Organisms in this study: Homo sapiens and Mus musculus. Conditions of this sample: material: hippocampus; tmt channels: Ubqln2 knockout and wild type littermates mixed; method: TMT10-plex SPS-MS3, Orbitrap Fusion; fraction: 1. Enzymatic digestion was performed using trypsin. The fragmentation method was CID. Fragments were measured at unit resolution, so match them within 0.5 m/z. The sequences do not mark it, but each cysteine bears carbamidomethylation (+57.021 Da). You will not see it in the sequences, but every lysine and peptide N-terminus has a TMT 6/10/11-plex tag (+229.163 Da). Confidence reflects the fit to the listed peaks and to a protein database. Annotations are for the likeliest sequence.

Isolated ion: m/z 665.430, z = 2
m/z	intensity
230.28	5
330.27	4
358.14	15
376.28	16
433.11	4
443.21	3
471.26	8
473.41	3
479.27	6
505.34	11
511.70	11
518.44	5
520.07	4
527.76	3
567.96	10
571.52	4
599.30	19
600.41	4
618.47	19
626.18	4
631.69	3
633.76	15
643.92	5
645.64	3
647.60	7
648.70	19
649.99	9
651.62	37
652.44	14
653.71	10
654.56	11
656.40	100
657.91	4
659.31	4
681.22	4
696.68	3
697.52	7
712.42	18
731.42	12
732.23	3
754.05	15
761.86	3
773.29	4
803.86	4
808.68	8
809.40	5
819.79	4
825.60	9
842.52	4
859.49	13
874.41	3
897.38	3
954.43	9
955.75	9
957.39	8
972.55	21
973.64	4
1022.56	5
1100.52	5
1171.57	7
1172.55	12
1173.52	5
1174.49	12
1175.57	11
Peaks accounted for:
ion	m/z
a1	330.27
b1	358.14
y1	376.28
a2	443.21
b2	471.26
y2	505.34
b3	599.30
y3	618.47
precursor-18^2	656.40
b4	712.42
y4	731.42
y4 13C	732.23
b5	825.60
y5-17	842.52
y5	859.49
y6	972.55
y6 13C	973.64
Peptide: QLQILEK 98%
Formula: C55[13C]8H110N12[15N]2O16; Calculated mass: 1328.8433 Da; Bond coverage: 6 of 6; Order not shown by the fragments: none